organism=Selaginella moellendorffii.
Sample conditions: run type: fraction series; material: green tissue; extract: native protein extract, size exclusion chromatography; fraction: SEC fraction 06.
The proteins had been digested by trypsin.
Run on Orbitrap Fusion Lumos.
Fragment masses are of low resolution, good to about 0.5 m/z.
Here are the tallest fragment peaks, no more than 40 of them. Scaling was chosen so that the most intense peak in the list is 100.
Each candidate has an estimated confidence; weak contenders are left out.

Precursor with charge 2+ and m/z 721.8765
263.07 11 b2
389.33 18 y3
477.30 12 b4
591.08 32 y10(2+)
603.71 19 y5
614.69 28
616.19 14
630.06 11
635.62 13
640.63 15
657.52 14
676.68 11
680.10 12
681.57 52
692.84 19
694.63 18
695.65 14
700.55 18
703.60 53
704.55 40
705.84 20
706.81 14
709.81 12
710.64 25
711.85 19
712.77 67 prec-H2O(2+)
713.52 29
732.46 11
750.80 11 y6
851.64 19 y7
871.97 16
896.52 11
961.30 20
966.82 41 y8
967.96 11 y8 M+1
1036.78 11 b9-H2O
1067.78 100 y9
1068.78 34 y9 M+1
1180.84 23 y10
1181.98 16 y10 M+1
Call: DFITDTFTIELK
Posterior probability: 0.99
Molecular formula: C67H103N13O22
Mass error: +3.0 ppm
Backbone bonds with an ion: 7 of 11
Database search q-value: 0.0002
Observed mass: 1441.738 Da